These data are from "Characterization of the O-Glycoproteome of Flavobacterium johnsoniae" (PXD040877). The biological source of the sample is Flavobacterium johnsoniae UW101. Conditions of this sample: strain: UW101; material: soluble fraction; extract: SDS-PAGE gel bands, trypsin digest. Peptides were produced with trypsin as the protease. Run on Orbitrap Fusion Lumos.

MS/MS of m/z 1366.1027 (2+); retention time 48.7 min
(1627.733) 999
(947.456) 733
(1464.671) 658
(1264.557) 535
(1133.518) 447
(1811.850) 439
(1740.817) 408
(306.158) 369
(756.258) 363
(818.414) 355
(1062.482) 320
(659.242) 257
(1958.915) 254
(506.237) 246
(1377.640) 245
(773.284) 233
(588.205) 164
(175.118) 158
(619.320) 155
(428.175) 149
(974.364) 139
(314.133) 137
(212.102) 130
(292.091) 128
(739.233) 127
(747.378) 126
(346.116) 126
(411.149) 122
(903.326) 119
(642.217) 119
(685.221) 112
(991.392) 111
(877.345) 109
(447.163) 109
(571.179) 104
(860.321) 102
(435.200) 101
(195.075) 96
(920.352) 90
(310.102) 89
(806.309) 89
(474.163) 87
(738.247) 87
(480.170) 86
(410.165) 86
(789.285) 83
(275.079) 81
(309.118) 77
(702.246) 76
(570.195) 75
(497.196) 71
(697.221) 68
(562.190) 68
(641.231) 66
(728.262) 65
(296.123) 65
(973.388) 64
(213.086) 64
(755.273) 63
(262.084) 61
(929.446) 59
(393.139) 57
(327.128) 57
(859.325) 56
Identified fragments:
175.12: y1+
306.16: y2+
435.20: y3+
506.24: y4+
619.32: y5+
747.38: y6+
818.41: y7+
947.46: y8+
1062.48: y9+
1133.52: y10+
1264.56: y11+
1377.64: y12+
1464.67: y13+
1627.73: y14+
1740.82: y15+
1811.85: y16+
1958.92: y17+
212.10: b2+
327.13: b3+
428.18: b4+
588.21: b5+
702.25: b6+
773.28: b7+
920.35: b8+
991.39: b9+
929.45: y8-H2O+
195.08: b2-NH3+
309.12: b3-H2O+
310.10: b3-NH3+
410.17: b4-H2O+
411.15: b4-NH3+
570.20: b5-H2O+
571.18: b5-NH3+
685.22: b6-NH3+
755.27: b7-H2O+
756.26: b7-NH3+
903.33: b8-NH3+
974.36: b9-NH3+
213.09: PD internal
262.08: TC(cam) internal
275.08: C(cam)N internal
296.12: PDT-H2O internal
314.13: PDT internal
346.12: C(cam)NA internal
447.16: TC(cam)NA internal
474.16: PDTC(cam) internal
659.24: PDTC(cam)NA internal
Candidates:
1. NPDTC(cam)NAFAIYSLMADEAQIAEMR, 99%
Chemical formula: C115H179N31O40S3
Precursor error: -6.6 ppm
Explained intensity: 87%
From protein: Tryptophan--tRNA ligase (Fjoh_0990, A5FLA4)
Residues: 229-252
Organism: Flavobacterium johnsoniae